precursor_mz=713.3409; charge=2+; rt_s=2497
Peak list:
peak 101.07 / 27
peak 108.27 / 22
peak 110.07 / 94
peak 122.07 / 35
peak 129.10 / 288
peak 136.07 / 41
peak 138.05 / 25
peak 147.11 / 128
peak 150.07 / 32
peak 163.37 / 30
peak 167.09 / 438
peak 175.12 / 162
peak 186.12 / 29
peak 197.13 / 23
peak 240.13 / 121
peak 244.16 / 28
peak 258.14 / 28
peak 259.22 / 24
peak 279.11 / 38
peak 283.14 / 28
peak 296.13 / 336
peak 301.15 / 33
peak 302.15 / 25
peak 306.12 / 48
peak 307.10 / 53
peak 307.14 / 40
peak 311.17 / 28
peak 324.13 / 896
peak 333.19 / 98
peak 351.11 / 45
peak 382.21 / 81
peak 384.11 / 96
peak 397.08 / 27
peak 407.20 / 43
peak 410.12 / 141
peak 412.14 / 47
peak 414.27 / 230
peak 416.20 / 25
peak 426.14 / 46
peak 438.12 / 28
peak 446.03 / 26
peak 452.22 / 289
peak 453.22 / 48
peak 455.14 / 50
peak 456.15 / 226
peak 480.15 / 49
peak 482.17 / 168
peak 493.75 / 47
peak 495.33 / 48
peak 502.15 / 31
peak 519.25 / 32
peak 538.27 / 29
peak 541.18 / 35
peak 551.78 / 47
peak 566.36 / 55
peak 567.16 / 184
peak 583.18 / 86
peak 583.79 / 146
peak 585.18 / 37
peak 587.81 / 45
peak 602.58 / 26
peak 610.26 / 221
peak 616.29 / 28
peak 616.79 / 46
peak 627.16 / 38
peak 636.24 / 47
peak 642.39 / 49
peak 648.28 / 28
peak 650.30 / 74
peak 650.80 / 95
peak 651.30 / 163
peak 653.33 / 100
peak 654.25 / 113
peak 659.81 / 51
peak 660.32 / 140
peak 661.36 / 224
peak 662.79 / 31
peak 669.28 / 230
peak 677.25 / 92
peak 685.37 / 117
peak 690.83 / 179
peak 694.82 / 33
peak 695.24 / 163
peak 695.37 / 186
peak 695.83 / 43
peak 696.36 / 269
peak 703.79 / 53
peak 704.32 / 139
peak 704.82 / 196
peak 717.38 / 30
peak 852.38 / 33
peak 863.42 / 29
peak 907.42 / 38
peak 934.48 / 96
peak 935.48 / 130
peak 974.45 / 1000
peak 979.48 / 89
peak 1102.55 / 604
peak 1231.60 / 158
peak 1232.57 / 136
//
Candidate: H[+57.0215]EKPTQEGETGR
Reliability: low, 50%
Alternatives: [+57.0215]-HEKPTQEGETGR (very low, 35%)
Localization is not certain.
Fragment annotation under the best match: 101.07 immonium Q; 110.07 immonium H; 167.09 a1; 175.12 y1; 240.13 int EK-H2O; 258.14 int EK; 296.13 a2; 306.12 b2-H2O; 324.13 b2; 333.19 y3; 452.22 b3; 519.25 y5; 551.78 y10^2; 616.29 y11^2; 704.32 precursor-H2O^2; 704.82 precursor-NH3^2; 907.42 b7; 974.45 y9; 1102.55 y10; 1231.60 y11

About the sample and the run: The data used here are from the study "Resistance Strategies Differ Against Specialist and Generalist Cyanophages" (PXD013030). Conditions of this sample: organism: Synechococcus; treatment: cyanophage infection. Peptides were produced with trypsin as the protease. The mass spectrometer used was Q Exactive, with HCD as the fragmentation method.